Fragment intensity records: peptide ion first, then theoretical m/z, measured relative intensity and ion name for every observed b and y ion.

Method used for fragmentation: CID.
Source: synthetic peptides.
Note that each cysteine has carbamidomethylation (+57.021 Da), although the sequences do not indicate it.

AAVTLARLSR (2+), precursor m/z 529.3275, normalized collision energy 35
<peaks>
883.536 100 [b9]
456.282 52 [b5]
175.119 49 [y1]
458.290 48 [y8^2+]
796.504 40 [b8]
375.235 38 [y3]
343.198 34 [b4]
408.756 30 [y7^2+]
683.420 29 [b7]
816.505 27 [y7]
262.151 25 [y2]
358.232 23 [y6^2+]
242.150 23 [b3]
602.373 20 [y5]
442.272 19 [b9^2+]
715.457 13 [y6]
342.214 5 [b7^2+]
915.573 2 [y8]
</peaks>

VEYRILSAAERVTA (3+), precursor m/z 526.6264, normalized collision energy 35
<peaks>
694.388 100 [b12^2+]
744.912 89 [b13^2+]
675.380 84 [y12^2+]
646.352 48 [y6]
575.315 46 [y5]
804.421 37 [y8]
387.729 35 [b6^2+]
466.764 34 [b8^2+]
774.451 19 [b6]
229.118 19 [b2]
502.282 18 [b9^2+]
739.902 17 [y13^2+]
644.854 16 [b11^2+]
717.389 15 [y7]
446.272 14 [y4]
402.714 14 [y8^2+]
431.245 10 [b7^2+]
861.483 10 [b7]
359.198 10 [y7^2+]
191.103 9 [y2]
661.367 9 [b5]
566.803 7 [b10^2+]
459.256 7 [y9^2+]
323.680 7 [y6^2+]
932.520 7 [b8]
593.849 5 [y11^2+]
548.283 3 [b4]
331.187 3 [b5^2+]
290.171 2 [y3]
392.182 2 [b3]
288.161 2 [y5^2+]
917.505 1 [y9]
1003.557 1 [b9]
274.645 1 [b4^2+]
1030.589 1 [y10]
</peaks>

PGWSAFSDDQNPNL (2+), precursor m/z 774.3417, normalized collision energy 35
<peaks>
1205.486 100 [b11]
646.298 50 [b6]
700.326 42 [y6]
343.198 40 [y3]
902.385 39 [y8]
1091.443 29 [b10]
733.330 27 [b7]
457.241 21 [y4]
1049.453 19 [y9]
848.357 17 [b8]
1120.491 16 [y10]
499.230 10 [b5]
428.193 9 [b4]
815.353 8 [y7]
1207.523 8 [y11]
963.384 6 [b9]
585.299 6 [y5]
341.161 5 [b3]
1302.539 2 [b12]
246.145 2 [y2]
1416.582 1 [b13]
1393.602 1 [y12]
</peaks>

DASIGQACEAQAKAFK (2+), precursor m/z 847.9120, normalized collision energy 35
<peaks>
1123.556 100 [y10]
1308.636 95 [y12]
1052.519 92 [y9]
654.822 81 [y12^2+]
790.398 78 [y15^2+]
711.364 66 [y13^2+]
754.880 62 [y14^2+]
763.446 42 [y7]
365.218 28 [y3]
892.489 27 [y8]
564.350 27 [y5]
1401.643 20 [b14]
692.409 18 [y6]
1251.615 18 [y11]
493.313 17 [y4]
1202.511 16 [b12]
626.311 14 [y11^2+]
1548.711 13 [b15]
294.181 12 [y2]
643.305 10 [b7]
803.335 8 [b8]
1131.474 8 [b11]
562.282 7 [y10^2+]
274.103 7 [b3]
701.325 7 [b14^2+]
1003.415 6 [b10]
932.378 5 [b9]
1330.606 5 [b13]
1421.721 4 [y13]
774.859 4 [b15^2+]
572.267 4 [b6]
387.187 3 [b4]
526.763 3 [y9^2+]
665.806 3 [b13^2+]
444.209 3 [b5]
1508.753 1 [y14]
1579.790 1 [y15]
</peaks>